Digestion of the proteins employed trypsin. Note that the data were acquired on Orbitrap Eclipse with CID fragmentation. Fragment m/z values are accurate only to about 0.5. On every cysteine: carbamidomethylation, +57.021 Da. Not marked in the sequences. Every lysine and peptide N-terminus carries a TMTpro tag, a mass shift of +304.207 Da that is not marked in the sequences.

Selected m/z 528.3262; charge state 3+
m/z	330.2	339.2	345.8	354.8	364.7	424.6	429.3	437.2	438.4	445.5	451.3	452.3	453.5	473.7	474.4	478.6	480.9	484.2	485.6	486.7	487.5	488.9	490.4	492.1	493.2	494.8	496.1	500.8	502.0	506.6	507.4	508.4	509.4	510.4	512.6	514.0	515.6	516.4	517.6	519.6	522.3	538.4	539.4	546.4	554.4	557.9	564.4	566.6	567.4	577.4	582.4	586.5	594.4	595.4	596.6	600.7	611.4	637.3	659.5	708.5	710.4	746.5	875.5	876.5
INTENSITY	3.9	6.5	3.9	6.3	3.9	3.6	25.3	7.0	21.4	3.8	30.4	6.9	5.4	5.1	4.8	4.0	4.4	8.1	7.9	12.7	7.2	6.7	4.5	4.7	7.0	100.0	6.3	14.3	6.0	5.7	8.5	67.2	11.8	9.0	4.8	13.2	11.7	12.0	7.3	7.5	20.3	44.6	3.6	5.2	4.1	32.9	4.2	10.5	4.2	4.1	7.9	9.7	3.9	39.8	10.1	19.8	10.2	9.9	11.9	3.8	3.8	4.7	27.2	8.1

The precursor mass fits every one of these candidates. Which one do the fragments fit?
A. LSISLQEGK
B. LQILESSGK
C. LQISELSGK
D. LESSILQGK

Choice C (LQISELSGK).

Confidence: 0.99
What each peak is: 354.8 [y4++], 429.3 [b5-H2O++], 438.4 [b5++], 451.3 [y1+], 452.3 [y1+ 13C], 490.4 [y2-H2O+], 494.8 [b6++], 508.4 [y2+], 509.4 [y2+ 13C], 538.4 [b7++], 546.4 [b2+], 557.9 [b8-H2O++], 577.4 [y3-H2O+], 595.4 [y3+], 659.5 [b3+], 708.5 [y4+], 746.5 [b4+], 875.5 [b5+], 876.5 [b5+ 13C]